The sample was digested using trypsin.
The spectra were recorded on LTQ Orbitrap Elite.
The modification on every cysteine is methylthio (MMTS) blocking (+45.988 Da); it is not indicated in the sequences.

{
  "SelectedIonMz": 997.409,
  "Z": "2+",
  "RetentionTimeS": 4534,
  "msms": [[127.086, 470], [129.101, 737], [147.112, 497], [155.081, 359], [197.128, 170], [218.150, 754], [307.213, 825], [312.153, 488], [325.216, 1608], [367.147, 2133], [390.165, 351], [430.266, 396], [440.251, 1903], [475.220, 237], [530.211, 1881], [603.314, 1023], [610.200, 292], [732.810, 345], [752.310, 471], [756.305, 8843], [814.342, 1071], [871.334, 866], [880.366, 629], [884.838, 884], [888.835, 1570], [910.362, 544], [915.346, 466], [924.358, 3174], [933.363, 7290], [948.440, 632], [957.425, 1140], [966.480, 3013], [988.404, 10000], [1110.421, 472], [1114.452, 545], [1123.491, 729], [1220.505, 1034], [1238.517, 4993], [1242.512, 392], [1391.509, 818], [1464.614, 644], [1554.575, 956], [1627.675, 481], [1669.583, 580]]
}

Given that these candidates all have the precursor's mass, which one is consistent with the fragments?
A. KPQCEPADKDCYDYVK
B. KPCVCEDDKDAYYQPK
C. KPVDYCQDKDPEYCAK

Selected: C, KPVDYCQDKDPEYCAK. How many b and y ions does each candidate match? 4 for A, 5 for B and 24 for C.

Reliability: very strong, 99%
Peak identities:
129.101,y_1-H2O
147.112,y_1
197.128,internal PV
218.150,y_2
307.213,b_3-H2O
312.153,internal PVD
367.147,y_3
390.165,internal PEY
440.251,b_4
475.220,internal PVDY
530.211,y_4
603.314,b_5
610.200,internal PEYCA
732.810,b_12 2+
752.310,b_6
756.305,y_6
814.342,b_13 2+
871.334,y_7
880.366,b_7
884.838,y_14 2+
888.835,b_14 2+
915.346,b_15-H2O 2+
924.358,b_15 2+
933.363,y_15 2+
988.404,p-H2O 2+
1114.452,y_9
1123.491,b_9
1220.505,b_10-H2O
1238.517,b_10
1242.512,y_10
1391.509,y_11
1464.614,b_12
1554.575,y_12
1627.675,b_13